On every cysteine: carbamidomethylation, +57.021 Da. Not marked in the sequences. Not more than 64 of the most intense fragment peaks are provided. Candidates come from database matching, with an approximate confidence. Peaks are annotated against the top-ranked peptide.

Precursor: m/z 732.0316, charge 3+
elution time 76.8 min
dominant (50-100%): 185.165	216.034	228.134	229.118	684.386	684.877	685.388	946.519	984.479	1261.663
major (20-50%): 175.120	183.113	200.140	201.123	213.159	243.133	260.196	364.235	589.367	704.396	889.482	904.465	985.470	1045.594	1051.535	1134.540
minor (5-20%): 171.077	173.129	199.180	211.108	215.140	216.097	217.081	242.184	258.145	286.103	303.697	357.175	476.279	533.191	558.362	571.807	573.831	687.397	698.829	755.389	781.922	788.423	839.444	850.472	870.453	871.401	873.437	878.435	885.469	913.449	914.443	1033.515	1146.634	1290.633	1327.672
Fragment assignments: 260.196: y2 +LK, 558.362: y5 +GQL, 687.397: y6 +E, 850.472: y7 +Y, 1051.535: y9 +SN, 1327.672: y11 +YI, 228.134: b2 +LN, 242.184: y2-18, 1033.515: y9-18, 1146.634: y10-18, 211.108: b2-17, 200.140: a2
Top hit: LNTDNTAHYISNYEGQLLK
Probability: 90%
Other possibilities: none close
Modified residues: none; Formula: C96H148N26O33; Theoretical neutral mass: 2193.0702 Da; Error: +1.3 ppm; Backbone bonds with an ion: 7 of 18; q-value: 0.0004; Protein's organism: Streptococcus mutans; Stretches of unproven order: L1-N2, T3-H8, Y9-I10, S11-N12, G15-L17, L18-K19

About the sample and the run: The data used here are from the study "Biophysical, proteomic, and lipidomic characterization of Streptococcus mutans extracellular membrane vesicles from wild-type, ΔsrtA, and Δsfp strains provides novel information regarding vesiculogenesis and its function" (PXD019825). Sample species: Streptococcus mutans serotype C. Conditions of this sample: material: cytoplasmic membrane; medium: Terleckyj defined medium; genotype: srtA deletion. Digestion was done with trypsin. Instrument: Q Exactive HF.